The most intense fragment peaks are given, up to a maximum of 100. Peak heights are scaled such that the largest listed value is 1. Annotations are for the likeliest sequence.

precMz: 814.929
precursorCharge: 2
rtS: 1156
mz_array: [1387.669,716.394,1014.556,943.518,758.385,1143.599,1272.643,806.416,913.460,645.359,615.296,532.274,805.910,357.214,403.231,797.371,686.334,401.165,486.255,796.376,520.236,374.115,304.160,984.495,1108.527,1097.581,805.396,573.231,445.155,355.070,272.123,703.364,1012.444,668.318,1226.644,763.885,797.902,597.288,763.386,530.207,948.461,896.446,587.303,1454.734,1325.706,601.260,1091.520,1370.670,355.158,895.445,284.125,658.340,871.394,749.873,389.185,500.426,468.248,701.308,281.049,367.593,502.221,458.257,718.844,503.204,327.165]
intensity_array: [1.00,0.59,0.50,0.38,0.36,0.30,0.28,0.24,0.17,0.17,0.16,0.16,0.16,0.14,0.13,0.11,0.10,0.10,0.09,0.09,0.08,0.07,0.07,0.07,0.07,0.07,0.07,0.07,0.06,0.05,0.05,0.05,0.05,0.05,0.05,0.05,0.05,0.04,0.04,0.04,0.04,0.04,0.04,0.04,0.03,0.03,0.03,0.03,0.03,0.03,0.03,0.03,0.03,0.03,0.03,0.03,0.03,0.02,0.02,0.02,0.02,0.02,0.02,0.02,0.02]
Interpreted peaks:
mz,ion
304.160,y2+ +ER
403.231,y3+ +V
532.274,y4+ +E
645.359,y5+ +L
716.394,y6+ +A
943.518,y8+ +QV
1014.556,y9+ +A
1143.599,y10+ +E
1272.643,y11+ +E
1387.669,y12+ +D
758.385,y13++ +K
357.214,b3+ +LKD
486.255,b4+ +E
615.296,b5+ +E
686.334,b6+ +A
913.460,b8+ +QV
984.495,b9+ +A
1097.581,b10+ +L
1325.706,b12+ +EV
1454.734,b13+ +E
749.873,y13-NH3++
468.248,b4-H2O+
597.288,b5-H2O+
668.318,b6-H2O+
796.376,b7-H2O+
797.371,b7-NH3+
895.445,b8-H2O+
458.257,a4+
587.303,a5+
658.340,a6+
806.416,parent-NH3++
445.155,int. DEEA
Likeliest peptide: LKDEEAQVALEVER
Match probability: 99%
Modifications: none | Monoisotopic mass: 1627.8417 Da | Matched intensity: 79% | Bond coverage: 12 of 13 | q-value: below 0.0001 | Protein: Flagellar assembly protein FliH (BHS09_11725, A0A4Y6DEC4) | Location: 83-96 | Protein's organism: Myxococcus xanthus | Precursor neutral mass: 1627.843 Da

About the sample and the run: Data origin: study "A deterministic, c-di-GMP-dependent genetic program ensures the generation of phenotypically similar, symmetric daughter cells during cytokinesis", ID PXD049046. The sample is from Myxococcus xanthus. Experimental condition: material: cells; treatment: biotin 100 µM and cephalexin 35 µg/ml; time: 4 h; medium: 1% CTT liquid medium; extract: streptavidin enrichment of biotinylated proteins, on-bead tryptic digest. Proteins were subjected to digestion with trypsin. Tandem mass spectra were obtained on Orbitrap Exploris 480 by means of HCD fragmentation.